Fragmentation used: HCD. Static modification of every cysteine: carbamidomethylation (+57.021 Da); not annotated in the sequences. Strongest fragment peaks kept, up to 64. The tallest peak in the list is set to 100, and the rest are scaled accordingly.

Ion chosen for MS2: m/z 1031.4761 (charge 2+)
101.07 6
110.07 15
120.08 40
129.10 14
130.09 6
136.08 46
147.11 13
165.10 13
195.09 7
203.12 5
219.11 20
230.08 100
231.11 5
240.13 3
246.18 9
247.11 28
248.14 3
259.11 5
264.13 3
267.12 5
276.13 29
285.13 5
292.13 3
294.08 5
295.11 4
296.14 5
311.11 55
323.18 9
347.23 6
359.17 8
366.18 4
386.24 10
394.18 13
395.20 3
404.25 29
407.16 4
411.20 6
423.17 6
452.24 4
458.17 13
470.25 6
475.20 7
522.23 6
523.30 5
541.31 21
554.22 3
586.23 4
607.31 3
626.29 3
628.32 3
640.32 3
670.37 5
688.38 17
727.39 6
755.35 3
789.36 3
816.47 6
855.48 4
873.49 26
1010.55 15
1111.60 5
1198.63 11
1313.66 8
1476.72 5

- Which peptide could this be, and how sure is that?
  YM[+15.9949]FQYDSTHGKFHGTVK, probability 0.99

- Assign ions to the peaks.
  101.07 → imm Q
110.07 → imm H
120.08 → imm F
129.10 → y1-18
130.09 → y1-17
136.08 → imm Y
147.11 → y1
195.09 → int HG
246.18 → y2
247.11 → b2-64
248.14 → int FQ-28
264.13 → int QY-28
267.12 → int M[+15.9949]F-28
276.13 → int FQ
285.13 → int FH
292.13 → int QY
295.11 → int M[+15.9949]F
296.14 → int THG
311.11 → b2
323.18 → int HGK
347.23 → y3
386.24 → y4-18
394.18 → b3-64
395.20 → int HGTV
404.25 → y4
407.16 → int QYD
423.17 → int M[+15.9949]FQ
458.17 → b3
470.25 → int HGKF
522.23 → b4-64
523.30 → y5-18
541.31 → y5
554.22 → int FQYD
586.23 → b4
670.37 → y6-18
688.38 → y6
816.47 → y7
855.48 → y8-18
873.49 → y8
1010.55 → y9
1111.60 → y10
1198.63 → y11
1313.66 → y12
1476.72 → y13

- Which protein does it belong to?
  Glyceraldehyde-3-phosphate dehydrogenase (GAPDH, P04406), residues 45 to 61.

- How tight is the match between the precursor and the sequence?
  m/z (calc) = 1031.4780; error = -1.8 ppm.